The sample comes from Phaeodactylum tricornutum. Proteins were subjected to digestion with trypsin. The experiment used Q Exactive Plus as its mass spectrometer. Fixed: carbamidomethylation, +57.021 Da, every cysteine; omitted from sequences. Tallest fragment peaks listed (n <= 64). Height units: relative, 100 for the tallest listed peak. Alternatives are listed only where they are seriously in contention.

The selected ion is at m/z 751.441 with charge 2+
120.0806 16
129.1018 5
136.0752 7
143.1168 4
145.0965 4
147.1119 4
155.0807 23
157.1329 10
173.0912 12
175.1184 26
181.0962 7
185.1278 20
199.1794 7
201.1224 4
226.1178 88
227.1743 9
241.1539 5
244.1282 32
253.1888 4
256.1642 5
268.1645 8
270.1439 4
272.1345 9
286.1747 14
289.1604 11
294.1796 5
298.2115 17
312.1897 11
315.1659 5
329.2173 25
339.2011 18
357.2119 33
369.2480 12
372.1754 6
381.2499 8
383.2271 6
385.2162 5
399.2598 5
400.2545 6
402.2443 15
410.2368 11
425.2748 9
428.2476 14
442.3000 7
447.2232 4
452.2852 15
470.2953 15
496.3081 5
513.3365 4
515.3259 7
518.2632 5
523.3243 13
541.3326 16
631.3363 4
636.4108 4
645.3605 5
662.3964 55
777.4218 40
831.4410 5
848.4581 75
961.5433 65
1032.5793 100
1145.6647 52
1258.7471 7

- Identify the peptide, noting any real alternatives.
  ATALLALADFIINR - 99%

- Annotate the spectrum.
    175.1184 y1 +R
  289.1604 y2 +N
  402.2443 y3 +I
  515.3259 y4 +I
  662.3964 y5 +F
  777.4218 y6 +D
  848.4581 y7 +A
  961.5433 y8 +L
  1032.5793 y9 +A
  1145.6647 y10 +L
  1258.7471 y11 +L
  173.0912 b2 +AT
  244.1282 b3 +A
  357.2119 b4 +L
  470.2953 b5 +L
  541.3326 b6 +A
  272.1345 y2-NH3
  385.2162 y3-NH3
  155.0807 b2-H2O
  226.1178 b3-H2O
  339.2011 b4-H2O
  452.2852 b5-H2O
  523.3243 b6-H2O
  636.4108 b7-H2O
  145.0965 a2
  329.2173 a4
  442.3000 a5
  513.3365 a6
  157.1329 internal-AL-CO
  185.1278 internal-AL
  199.1794 internal-LL-CO
  227.1743 internal-LL
  256.1642 internal-ALA
  268.1645 internal-TAL-H2O
  286.1747 internal-TAL
  298.2115 internal-ALL
  369.2480 internal-ALLA
  399.2598 internal-TALL
  447.2232 internal-LADF
  120.0806 imm. F

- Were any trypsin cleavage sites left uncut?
  The peptide contains none.

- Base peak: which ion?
  Ion: y9. m/z: 1032.5793. Corresponds to the last 9 residues (ALADFIINR), charge 1+.

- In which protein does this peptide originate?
  Uncharacterized protein (PTTT1_LOCUS47475, A0A8J9SHV6), residues 178 to 191.

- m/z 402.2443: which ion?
  m/z 402.2443 represents y3, namely the last 3 residues (INR), charge 1+.